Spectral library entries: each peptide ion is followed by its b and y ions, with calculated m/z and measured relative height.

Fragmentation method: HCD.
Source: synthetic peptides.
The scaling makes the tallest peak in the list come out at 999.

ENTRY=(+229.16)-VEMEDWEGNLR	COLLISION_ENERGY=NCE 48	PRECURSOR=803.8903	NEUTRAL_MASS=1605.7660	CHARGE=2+
175.119   999 (y1)
288.203   190 (y2)
329.239   599 (b1)
402.246   70 (y3)
458.281   769 (b2)
459.267   539 (y4)
588.310   70 (y5)
589.322   260 (b3)
718.364   220 (b4)
774.389   420 (y6)
833.391   809 (b5)
889.416   40 (y7)
1018.459   20 (y8)
1019.471   60 (b6)
1148.513   20 (b7)
1149.499   50 (y9)
1278.542   20 (y10)

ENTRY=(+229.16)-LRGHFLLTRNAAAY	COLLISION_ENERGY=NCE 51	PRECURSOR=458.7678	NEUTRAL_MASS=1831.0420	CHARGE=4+
182.081   999 (y1)
250.181   140 (b2^2)
253.118   60 (y2)
278.692   50 (b3^2)
343.254   150 (b1)
347.222   300 (b4^2)
420.756   519 (b5^2)
441.945   130 (b9^3)
477.298   539 (b6^2)
479.960   50 (b10^3)
499.355   60 (b2)
503.639   10 (b11^3)
533.840   220 (b7^2)
556.377   30 (b3)
584.364   80 (b8^2)
693.436   80 (b4)
840.504   40 (b5)
953.588   30 (b6)

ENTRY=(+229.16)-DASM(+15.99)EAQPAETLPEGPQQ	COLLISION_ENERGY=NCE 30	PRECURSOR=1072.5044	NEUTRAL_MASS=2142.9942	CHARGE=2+
275.135   20 (y2)
345.197   20 (b1)
372.188   210 (y3)
416.234   20 (b2)
429.209   270 (y4)
503.266   20 (b3)
558.252   20 (y5)
650.302   20 (b4)
655.305   999 (y6)
768.389   70 (y7)
779.344   50 (b5)
850.381   100 (b6)
869.436   10 (y8)
978.440   400 (b7)
1146.530   40 (b9)
1166.569   40 (y11)
1275.572   50 (b10)
1294.627   20 (y12)
1376.620   70 (b11)
1489.704   130 (b12)
1715.800   10 (b14)

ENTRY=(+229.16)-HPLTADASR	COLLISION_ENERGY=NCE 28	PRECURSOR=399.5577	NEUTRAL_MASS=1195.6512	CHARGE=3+
175.119   120 (y1)
184.118   50 (b1^2)
232.645   80 (b2^2)
262.151   20 (y2)
289.187   70 (b3^2)
333.188   250 (y3)
339.710   40 (b4^2)
367.229   999 (b1)
375.229   10 (b5^2)
415.722   50 (y8^2)
432.742   40 (b6^2)
448.215   200 (y4)
464.282   30 (b2)
519.252   260 (y5)
577.366   40 (b3)
620.300   709 (y6)
733.384   90 (y7)
830.437   20 (y8)

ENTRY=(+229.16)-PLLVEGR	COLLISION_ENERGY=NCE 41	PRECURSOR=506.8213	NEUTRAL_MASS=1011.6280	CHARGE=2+
175.119   460 (y1)
232.140   999 (y2)
327.223   30 (b1)
361.183   90 (y3)
440.307   699 (b2)
460.251   110 (y4)
553.391   909 (b3)
573.336   150 (y5)
652.460   350 (b4)
686.420   130 (y6)
781.502   120 (b5)

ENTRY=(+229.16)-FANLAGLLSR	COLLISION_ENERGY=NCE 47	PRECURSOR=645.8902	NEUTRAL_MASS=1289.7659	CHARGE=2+
175.119   999 (y1)
262.151   230 (y2)
375.235   120 (y3)
377.239   579 (b1)
448.276   380 (b2)
488.319   50 (y4)
545.341   120 (y5)
562.319   939 (b3)
616.378   130 (y6)
675.403   450 (b4)
729.462   80 (y7)
746.440   280 (b5)
803.461   659 (b6)
843.505   70 (y8)
914.542   110 (y9)
916.545   70 (b7)

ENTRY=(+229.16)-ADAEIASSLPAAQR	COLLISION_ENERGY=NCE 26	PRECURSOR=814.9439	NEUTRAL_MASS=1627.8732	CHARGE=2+
175.119   250 (y1)
301.207   250 (b1)
416.234   999 (b2)
542.305   500 (y5)
616.314   500 (b4)
729.398   500 (b5)
800.435   500 (b6)
829.453   250 (y8)
900.490   500 (y9)
974.499   250 (b8)
1013.574   500 (y10)
1087.583   500 (b9)
1213.654   749 (y12)
1328.680   250 (y13)

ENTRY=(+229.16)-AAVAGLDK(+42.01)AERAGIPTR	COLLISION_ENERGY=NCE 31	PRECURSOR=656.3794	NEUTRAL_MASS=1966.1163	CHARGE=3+
175.119   400 (y1)
301.207   170 (b1)
372.244   140 (b2)
373.219   240 (y3)
385.735   170 (y7^2)
471.313   130 (b3)
499.298   50 (b8^2)
542.350   90 (b4)
543.325   130 (y5)
570.828   999 (y10^2)
599.371   130 (b5)
614.362   200 (y6)
677.388   100 (b11^2)
712.456   80 (b6)
713.394   120 (y13^2)
741.417   260 (b13^2)
748.913   100 (y14^2)
797.959   380 (b14^2)
798.447   609 (y15^2)
827.482   440 (b7)
833.965   190 (y16^2)
897.010   200 (b16^2)

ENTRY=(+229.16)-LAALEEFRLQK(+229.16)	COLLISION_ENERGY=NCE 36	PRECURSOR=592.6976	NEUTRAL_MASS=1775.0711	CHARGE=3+
309.213   20 (y3^2)
343.254   210 (b1)
376.276   220 (y1)
387.263   20 (y4^2)
414.291   140 (b2)
460.798   999 (y5^2)
485.328   220 (b3)
504.334   230 (y2)
525.319   260 (y6^2)
580.337   110 (b8^2)
589.840   30 (y7^2)
598.413   200 (b4)
617.418   260 (y3)
636.879   10 (b9^2)
646.382   50 (y8^2)
681.901   110 (y9^2)
700.909   40 (b10^2)
717.419   340 (y10^2)
727.455   310 (b5)
856.498   370 (b6)
920.588   10 (y5)
1003.566   30 (b7)
1049.630   10 (y6)
1178.673   20 (y7)
1291.757   10 (y8)

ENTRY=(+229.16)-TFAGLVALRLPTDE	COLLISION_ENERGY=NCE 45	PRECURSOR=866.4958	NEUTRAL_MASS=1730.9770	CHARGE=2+
148.060   80 (y1)
263.087   140 (y2)
331.218   909 (b1)
364.135   110 (y3)
461.188   340 (y4)
478.286   480 (b2)
549.323   350 (b3)
574.272   50 (y5)
579.863   90 (b9^2)
606.345   909 (b4)
636.406   20 (b10^2)
719.429   999 (b5)
730.373   50 (y6)
735.456   20 (b12^2)
792.969   20 (b13^2)
818.497   440 (b6)
843.457   30 (y7)
889.534   280 (b7)
914.494   40 (y8)
1002.619   70 (b8)
1013.563   20 (y9)
1126.647   30 (y10)
1183.668   40 (y11)
1254.705   60 (y12)
1401.774   30 (y13)

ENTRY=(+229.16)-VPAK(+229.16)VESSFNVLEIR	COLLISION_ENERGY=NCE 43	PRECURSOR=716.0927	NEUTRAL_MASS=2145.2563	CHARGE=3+
175.119   669 (y1)
288.203   949 (y2)
329.239   999 (b1)
417.246   50 (y3)
426.291   20 (b2)
427.797   150 (b4^2)
477.331   90 (b5^2)
497.328   30 (b3)
530.330   70 (y4)
541.852   100 (b6^2)
585.368   50 (b7^2)
628.884   120 (b8^2)
629.398   110 (y5)
702.419   70 (b9^2)
743.441   40 (y6)
759.440   290 (b10^2)
808.974   50 (b11^2)
825.475   30 (y12^2)
860.993   20 (y13^2)
865.516   10 (b12^2)
890.509   40 (y7)
909.520   250 (y14^2)
977.541   40 (y8)
1064.573   110 (y9)
1193.616   80 (y10)
1292.684   60 (y11)

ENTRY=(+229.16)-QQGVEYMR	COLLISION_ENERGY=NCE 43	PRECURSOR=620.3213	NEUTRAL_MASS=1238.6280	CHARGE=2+
175.119   999 (y1)
306.159   100 (y2)
358.229   450 (b1)
469.223   220 (y3)
486.287   300 (b2)
543.309   739 (b3)
598.265   60 (y4)
642.377   370 (b4)
697.334   30 (y5)
754.355   110 (y6)
771.420   390 (b5)
882.414   50 (y7)
934.483   30 (b6)

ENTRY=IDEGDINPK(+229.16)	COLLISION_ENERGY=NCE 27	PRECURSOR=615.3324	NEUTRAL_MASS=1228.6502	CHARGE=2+
229.118   110 (b2)
358.161   50 (b3)
376.276   220 (y1)
415.182   40 (b4)
473.328   999 (y2)
501.277   60 (y7^2)
530.209   240 (b5)
558.790   10 (y8^2)
587.371   559 (y3)
643.293   60 (b6)
700.456   130 (y4)
757.336   90 (b7)
815.482   50 (y5)
872.504   80 (y6)
1001.547   20 (y7)